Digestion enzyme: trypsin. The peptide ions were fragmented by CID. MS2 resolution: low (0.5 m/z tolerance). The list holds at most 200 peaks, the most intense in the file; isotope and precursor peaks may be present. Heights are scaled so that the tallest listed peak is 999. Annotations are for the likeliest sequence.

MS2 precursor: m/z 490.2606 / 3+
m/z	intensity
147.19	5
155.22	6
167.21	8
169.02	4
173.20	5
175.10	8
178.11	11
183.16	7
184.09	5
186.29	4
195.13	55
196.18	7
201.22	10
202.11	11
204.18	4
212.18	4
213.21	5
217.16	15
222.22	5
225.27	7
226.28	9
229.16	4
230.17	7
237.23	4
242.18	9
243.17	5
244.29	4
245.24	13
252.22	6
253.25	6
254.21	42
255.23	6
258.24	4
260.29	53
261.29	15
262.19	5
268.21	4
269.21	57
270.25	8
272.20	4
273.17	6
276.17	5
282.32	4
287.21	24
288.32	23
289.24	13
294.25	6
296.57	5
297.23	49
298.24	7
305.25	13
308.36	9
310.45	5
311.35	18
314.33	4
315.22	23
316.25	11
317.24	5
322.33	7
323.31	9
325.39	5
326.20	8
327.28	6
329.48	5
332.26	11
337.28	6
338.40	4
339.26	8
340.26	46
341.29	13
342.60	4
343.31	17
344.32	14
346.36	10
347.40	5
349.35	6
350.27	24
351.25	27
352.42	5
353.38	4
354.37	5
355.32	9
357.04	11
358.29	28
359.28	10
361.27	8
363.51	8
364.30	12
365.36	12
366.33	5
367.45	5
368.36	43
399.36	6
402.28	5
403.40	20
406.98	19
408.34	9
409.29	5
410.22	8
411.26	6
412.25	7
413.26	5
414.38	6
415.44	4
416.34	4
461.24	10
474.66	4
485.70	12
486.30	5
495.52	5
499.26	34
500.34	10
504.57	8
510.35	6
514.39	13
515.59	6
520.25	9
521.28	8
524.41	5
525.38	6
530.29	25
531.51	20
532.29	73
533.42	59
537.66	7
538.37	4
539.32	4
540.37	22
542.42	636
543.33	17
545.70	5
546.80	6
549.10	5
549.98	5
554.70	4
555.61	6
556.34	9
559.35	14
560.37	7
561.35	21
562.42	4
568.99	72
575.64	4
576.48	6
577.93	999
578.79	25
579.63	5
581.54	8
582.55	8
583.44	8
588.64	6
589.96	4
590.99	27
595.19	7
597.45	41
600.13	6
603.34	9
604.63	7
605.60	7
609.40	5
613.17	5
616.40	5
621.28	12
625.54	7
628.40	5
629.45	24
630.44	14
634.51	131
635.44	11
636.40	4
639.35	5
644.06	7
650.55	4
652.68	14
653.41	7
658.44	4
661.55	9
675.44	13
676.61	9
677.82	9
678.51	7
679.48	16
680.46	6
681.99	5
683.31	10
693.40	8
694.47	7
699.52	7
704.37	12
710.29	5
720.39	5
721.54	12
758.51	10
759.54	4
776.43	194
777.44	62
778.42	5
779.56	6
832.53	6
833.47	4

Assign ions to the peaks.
[(532.29, "y6"), (340.26, "y7²⁺ +F"), (776.43, "y8 +P"), (542.42, "y11²⁺ +LGH"), (577.93, "y12²⁺ +A"), (634.51, "y13²⁺ +L"), (315.22, "b4"), (499.26, "b6 +AL"), (540.37, "b12²⁺"), (590.99, "b13²⁺ +T"), (297.23, "b4-H2O"), (500.34, "b6 iso1"), (777.44, "y8 iso1")]

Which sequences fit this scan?
GGSLALGHPFAATGGR (high, 99%)

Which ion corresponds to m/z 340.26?
m/z 340.26 corresponds to y7²⁺, i.e. the last 7 residues (FAATGGR), charge 2+.

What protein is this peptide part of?
Acetyl-CoA acetyltransferase (AZI86_13705, A0A150WJD4, Bdellovibrio bacteriovorus), residues 378 to 393; number of other genes with the same peptide: 3.